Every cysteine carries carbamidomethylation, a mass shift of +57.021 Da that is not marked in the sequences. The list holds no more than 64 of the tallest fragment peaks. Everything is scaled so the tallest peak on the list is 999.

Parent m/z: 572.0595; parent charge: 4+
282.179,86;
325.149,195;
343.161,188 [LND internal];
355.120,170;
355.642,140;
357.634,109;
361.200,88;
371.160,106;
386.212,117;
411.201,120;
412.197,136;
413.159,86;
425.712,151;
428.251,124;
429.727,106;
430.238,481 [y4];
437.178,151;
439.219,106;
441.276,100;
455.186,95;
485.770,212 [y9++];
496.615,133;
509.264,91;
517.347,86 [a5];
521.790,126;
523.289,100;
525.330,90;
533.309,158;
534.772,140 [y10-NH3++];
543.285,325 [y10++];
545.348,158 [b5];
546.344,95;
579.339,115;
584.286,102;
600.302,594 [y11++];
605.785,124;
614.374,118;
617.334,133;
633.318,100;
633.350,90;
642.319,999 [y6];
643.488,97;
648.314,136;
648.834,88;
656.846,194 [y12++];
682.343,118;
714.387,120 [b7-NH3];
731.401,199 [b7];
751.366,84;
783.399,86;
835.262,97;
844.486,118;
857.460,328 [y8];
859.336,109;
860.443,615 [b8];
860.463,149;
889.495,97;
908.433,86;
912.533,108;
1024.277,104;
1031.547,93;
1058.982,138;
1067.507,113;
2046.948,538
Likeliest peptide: KIVGFEGEILNDISKPDGTPR
Match confidence: 0.99
Modified residues: none; Calculated monoisotopic mass: 2284.2063 Da; Share of listed intensity explained: 43%; Cleavages seen: 10 of 20; From protein: GDP-L-fucose synthase (fcl, A5FN44)

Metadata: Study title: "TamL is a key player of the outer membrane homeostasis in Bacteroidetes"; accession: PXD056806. Source organism: Flavobacterium johnsoniae. Sample conditions: medium: CYE medium. The proteins underwent trypsin digestion. Run on timsTOF Pro.